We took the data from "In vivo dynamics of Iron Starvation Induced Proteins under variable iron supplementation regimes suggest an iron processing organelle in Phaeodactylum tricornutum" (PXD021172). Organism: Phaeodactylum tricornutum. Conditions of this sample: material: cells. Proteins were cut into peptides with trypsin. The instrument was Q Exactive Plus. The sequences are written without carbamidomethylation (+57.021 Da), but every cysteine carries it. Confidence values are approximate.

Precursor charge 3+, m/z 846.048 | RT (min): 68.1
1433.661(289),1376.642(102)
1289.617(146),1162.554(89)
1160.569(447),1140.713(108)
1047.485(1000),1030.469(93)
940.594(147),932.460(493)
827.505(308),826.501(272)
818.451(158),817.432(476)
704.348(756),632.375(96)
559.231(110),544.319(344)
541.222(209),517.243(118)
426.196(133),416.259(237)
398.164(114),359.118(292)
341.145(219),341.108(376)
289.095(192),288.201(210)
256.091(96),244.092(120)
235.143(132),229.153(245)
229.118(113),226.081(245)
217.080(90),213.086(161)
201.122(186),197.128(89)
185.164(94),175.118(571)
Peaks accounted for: y1 +R at 175.118; y2 +I at 288.201; y3 +Q at 416.259; y4 +Q at 544.319; y5 +C at 704.348; y6 +L at 817.432; y7 +D at 932.460; y8 +D at 1047.485; y9 +I at 1160.569; y10 +E at 1289.617; y11 +S at 1376.642; y12 +G at 1433.661; b2 +EN at 244.092; b3 +D at 359.118; b5 +LS at 559.231; b2-H2O at 226.081; b3-H2O at 341.108; b5-H2O at 541.222; internal LS at 201.122; internal PD at 213.086; internal SE at 217.080; internal DL at 229.118; internal CQ at 289.095; internal PDQ at 341.145; internal PDQG at 398.164
Peptide call: ENDLSPDQGFGSEIDDLCQQIR (prob. 0.99)
PTMs: only the fixed ones; Molecular formula: C104H162N30O42S; Monoisotopic mass: 2535.1184 Da; Explained intensity: 77%; Bond coverage: 15 of 21; Source protein: Annexin (PTTT1_LOCUS43876, A0A8J9TVY7); Protein positions: 12-33